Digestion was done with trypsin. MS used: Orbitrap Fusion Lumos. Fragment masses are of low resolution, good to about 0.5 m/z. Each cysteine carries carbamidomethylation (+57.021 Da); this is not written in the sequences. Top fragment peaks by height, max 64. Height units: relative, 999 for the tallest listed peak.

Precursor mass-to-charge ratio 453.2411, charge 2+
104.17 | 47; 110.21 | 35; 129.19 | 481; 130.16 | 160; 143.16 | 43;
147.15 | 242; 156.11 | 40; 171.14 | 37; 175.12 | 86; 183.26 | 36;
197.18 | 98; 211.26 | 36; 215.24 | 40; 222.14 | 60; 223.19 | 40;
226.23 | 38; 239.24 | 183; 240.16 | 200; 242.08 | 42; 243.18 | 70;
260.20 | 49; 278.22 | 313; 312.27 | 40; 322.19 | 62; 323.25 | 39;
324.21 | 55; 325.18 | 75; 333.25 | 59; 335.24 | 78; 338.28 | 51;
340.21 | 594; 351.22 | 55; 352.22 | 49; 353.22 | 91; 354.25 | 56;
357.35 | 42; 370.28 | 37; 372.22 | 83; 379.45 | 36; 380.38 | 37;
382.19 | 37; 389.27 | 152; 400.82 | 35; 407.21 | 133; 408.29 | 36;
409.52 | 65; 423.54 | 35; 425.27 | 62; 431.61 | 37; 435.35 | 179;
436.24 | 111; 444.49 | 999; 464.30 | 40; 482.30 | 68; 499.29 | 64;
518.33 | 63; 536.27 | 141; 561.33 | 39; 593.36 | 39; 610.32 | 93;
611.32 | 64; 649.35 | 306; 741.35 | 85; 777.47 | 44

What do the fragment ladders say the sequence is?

The precursor is at m/z 453.2411, its charge is 2+, and its neutral mass is 904.468 Da.

y ions: C-terminus first, starting mass water plus a proton (19.018):
y1 147.15: +128.13 = K/Q
y2 278.22: +131.07 = M
y3 407.21: +128.99 = E
y4 536.27: +129.06 = E
y5 649.35: +113.08 = L/I
y6 777.47: +128.12 = K/Q
From the last y ion to the whole peptide (MH+): 128.00 = K/Q

Beginning at a proton (1.007), read the b ions from the N-terminus:
b(n) 370.28: +369.27 = residues not identified by this step
b(n) 499.29: +129.01 = E
Beyond the last b ion, up to the whole peptide (MH+, less water): 388.17 = residues not identified by this step

The peptide QKLEEMK is the match, with a theoretical mass of 904.469 Da. The steps do not tell L from I or K from Q, so the letters chosen there are not shown by the ladders.

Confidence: 99%
Interpreted peaks:
precursor-H2O²⁺	444.49
y1-H2O	129.19
y2	278.22
y5	649.35
y1	147.15
b2-NH3	240.16
b2-H2O	239.24
y6²⁺ or y3-H2O	389.27
y4	536.27
y3	407.21
b5-H2O	610.32
b3-NH3	353.22
b6-H2O	741.35
b4-NH3	482.30
b4	499.29
y4-H2O	518.33
y2-H2O	260.20
imm(M)	104.17
y6	777.47
b3	370.28
y3 M+1	408.29